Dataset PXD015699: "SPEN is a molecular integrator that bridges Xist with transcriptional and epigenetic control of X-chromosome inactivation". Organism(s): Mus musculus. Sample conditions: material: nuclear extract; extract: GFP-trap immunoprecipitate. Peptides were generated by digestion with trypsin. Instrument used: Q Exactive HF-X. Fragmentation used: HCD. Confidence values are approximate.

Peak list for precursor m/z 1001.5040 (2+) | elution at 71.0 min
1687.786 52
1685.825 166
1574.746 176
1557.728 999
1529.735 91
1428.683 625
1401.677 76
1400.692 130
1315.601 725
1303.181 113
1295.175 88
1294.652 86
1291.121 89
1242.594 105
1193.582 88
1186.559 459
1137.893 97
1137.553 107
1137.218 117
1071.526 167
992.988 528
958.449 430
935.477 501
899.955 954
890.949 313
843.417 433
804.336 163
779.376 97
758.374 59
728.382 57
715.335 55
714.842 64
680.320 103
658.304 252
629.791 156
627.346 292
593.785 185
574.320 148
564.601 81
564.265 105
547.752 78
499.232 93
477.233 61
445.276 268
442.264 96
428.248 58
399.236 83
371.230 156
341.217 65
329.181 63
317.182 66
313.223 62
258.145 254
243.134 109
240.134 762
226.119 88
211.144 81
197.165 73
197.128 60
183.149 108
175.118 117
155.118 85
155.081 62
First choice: IERLDTDDLDEIEKIAN
Reliability: 0.99
Elemental formula: C84H140N22O34
Monoisotopic mass: 2000.9902 Da
Share of listed intensity explained: 76%
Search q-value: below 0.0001
Neutral mass: 2000.993 Da
Order not fixed by the main ion series: I1-E2, L4-D5, T6-D7
Fragment ions: 240.134 internal EK-18, 243.134 b2, 258.145 internal EK, 313.223 internal KIA, 317.182 y3, 371.230 internal IEK, 399.236 b3, 428.248 y4-17, 442.264 internal EKIA, 445.276 y4, 574.320 y5, 593.785 b10^2, 627.346 b5, 658.304 b11^2, 714.842 b12^2, 779.376 b13^2, 843.417 b7, 890.949 b15-18^2, 899.955 b15^2, 935.477 b16^2, 958.449 b8, 992.988 p-17^2, 1071.526 b9, 1186.559 b10, 1315.601 b11, 1400.692 a12, 1428.683 b12, 1529.735 a13, 1557.728 b13, 1685.825 b14